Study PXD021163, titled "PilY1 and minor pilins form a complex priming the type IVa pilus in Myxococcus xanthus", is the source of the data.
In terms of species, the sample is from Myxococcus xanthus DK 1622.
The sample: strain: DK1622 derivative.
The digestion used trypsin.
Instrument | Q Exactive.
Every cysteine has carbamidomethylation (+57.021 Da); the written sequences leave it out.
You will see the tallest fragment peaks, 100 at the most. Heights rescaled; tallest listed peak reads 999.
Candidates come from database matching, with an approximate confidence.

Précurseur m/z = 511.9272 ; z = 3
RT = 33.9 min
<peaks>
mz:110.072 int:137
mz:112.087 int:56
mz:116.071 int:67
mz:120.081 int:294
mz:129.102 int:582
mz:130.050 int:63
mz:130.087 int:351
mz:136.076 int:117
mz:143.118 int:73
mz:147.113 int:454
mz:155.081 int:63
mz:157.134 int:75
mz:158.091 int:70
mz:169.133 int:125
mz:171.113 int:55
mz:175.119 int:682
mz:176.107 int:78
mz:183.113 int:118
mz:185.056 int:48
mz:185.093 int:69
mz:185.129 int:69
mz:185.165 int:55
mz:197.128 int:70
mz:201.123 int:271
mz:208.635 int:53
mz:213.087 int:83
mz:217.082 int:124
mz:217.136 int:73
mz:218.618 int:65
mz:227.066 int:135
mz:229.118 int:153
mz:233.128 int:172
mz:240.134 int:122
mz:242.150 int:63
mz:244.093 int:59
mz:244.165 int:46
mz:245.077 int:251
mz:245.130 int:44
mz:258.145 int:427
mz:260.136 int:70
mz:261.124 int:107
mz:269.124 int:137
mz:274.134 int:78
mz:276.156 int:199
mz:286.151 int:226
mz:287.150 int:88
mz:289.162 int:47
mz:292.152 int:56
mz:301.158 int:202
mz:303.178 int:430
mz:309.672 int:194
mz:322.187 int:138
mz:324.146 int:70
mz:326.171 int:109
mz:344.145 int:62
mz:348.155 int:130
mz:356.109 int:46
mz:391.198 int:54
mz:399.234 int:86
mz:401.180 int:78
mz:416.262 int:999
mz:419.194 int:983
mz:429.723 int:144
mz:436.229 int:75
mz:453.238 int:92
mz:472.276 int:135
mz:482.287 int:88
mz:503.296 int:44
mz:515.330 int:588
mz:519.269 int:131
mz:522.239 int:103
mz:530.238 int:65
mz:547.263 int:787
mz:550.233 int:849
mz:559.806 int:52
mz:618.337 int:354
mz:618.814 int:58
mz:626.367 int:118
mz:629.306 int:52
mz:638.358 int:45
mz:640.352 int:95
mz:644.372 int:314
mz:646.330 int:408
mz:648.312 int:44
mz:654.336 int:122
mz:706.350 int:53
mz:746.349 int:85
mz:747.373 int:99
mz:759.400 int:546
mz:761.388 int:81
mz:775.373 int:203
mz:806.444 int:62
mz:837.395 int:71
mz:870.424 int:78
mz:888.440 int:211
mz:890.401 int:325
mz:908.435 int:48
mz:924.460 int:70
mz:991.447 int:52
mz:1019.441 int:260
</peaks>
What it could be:
1. FRDQVEDEVIQR 99%
Mods: none; Molecular formula: C65H104N20O23; Error: +0.9 ppm; Intensity explained: 44%; Cleavages seen: 8 of 11; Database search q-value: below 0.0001; Protein: Trigger factor (tig, Q1DAT1); Location: 58-69
Annotated peaks: 416.262 y3, 547.263 b4, 175.119 y1, 515.330 y4, 759.400 y6, 303.178 y2, 646.330 b5, 618.337 a5, 890.401 b7, 644.372 y5, 120.081 imm(F), 1019.441 b8, 286.151 y2-NH3, 888.440 y7, 775.373 b6, 519.269 a4, 626.367 y5-H2O, 747.373 a6, 287.150 b2-NH3, 399.234 y3-NH3, 274.134 b4²⁺, 870.424 y7-H2O, 158.091 y1-NH3, 530.238 b4-NH3, 344.145 int. VED, 112.087 imm(R-NH3), 208.635 y3²⁺, 629.306 b5-NH3, 991.447 a8